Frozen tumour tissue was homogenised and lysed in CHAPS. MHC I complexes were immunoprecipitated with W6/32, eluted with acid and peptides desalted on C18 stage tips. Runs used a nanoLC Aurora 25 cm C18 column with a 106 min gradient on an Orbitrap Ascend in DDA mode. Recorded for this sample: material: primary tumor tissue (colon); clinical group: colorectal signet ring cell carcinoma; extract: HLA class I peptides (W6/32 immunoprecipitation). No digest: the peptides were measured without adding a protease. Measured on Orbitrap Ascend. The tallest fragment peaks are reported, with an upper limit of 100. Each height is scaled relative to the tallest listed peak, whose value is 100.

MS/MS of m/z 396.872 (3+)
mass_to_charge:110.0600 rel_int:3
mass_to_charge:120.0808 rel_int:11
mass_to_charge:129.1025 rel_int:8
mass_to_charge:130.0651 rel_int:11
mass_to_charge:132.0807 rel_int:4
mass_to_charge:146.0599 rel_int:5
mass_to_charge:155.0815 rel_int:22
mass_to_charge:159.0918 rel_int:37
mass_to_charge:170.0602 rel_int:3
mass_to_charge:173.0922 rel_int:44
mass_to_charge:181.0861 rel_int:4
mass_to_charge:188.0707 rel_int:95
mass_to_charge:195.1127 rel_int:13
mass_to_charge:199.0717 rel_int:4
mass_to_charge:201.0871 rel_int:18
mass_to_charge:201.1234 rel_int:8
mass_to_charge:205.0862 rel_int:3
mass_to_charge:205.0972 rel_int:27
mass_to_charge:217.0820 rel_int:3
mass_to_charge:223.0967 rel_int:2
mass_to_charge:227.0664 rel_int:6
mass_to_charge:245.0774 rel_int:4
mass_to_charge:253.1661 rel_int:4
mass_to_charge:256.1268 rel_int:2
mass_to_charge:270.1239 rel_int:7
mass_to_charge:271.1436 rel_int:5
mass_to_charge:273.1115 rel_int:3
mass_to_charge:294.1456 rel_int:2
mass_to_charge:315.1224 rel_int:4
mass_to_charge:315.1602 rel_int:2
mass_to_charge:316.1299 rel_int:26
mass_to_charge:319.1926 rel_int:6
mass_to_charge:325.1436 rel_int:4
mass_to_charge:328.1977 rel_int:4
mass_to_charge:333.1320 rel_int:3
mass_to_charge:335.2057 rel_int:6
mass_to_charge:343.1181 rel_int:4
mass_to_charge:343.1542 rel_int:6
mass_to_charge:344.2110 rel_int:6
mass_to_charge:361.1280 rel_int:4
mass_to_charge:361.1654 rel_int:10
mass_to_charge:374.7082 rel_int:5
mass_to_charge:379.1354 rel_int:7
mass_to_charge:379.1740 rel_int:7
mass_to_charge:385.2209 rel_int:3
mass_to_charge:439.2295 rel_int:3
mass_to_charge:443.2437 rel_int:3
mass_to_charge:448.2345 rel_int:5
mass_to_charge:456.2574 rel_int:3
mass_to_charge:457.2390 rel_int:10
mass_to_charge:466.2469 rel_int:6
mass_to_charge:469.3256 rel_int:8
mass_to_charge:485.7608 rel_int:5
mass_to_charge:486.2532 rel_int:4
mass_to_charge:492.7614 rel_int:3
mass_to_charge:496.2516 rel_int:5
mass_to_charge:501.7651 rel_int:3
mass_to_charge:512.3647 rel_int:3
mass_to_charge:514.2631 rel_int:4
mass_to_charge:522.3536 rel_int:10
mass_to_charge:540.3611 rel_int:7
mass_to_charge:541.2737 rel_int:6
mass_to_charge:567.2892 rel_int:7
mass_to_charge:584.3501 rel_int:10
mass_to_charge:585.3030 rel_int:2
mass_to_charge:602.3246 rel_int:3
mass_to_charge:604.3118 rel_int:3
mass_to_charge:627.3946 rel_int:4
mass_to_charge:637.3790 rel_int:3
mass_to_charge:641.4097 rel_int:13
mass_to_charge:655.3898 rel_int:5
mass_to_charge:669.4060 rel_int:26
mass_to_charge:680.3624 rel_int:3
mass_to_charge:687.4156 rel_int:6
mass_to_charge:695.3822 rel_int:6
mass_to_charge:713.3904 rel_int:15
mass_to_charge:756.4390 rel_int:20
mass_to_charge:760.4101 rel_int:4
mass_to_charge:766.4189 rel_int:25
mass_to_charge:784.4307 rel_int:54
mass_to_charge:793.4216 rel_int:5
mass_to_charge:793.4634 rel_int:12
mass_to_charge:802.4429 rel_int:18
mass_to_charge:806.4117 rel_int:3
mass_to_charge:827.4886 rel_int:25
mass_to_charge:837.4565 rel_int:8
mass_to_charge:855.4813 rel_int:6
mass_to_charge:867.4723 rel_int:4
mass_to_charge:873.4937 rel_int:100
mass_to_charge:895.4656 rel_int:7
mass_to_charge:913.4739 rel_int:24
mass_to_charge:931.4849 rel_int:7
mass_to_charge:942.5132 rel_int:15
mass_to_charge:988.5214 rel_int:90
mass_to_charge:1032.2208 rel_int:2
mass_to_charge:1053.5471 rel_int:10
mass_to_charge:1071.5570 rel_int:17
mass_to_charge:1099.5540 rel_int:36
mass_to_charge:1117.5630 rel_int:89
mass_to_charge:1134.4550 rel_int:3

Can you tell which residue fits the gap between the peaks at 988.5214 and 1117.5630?
The observed gap, 129.0416, agrees with the residue mass of glutamate (E), 129.0426.

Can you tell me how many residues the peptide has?
10 residues long.

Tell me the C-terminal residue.
Tryptophan, W.

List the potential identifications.
AEDLRAKAEW - secure, 99%

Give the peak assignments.
* 205.0972 = y(1)
* 604.3118 = y(5)
* 760.4101 = y(6)
* 873.4937 = y(7)
* 988.5214 = y(8)
* 1117.5630 = y(9)
* 201.0871 = b(2)
* 585.3030 = b(5)
* 784.4307 = b(7)
* 492.7614 = b(9)^2+
* 316.1299 = y(2)-18
* 294.1456 = y(5)-17^2+
* 485.7608 = y(8)-18^2+
* 486.2532 = y(8)-17^2+
* 1099.5540 = y(9)-18
* 567.2892 = b(5)-18
* 766.4189 = b(7)-18
* 837.4565 = b(8)-18
* 173.0922 = a(2)
* 756.4390 = a(7)
* 217.0820 = internal-ED-28
* 227.0664 = internal-ED-18
* 245.0774 = internal-ED
* 385.2209 = internal-DLR
* 456.2574 = internal-DLRA
* 469.3256 = internal-LRAK
* 514.2631 = internal-EDLR
* 159.0918 = Imm-W

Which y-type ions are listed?
y1, y5, y6, y7, y8 and y9.

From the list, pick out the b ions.
b2, b5, b7 and b9.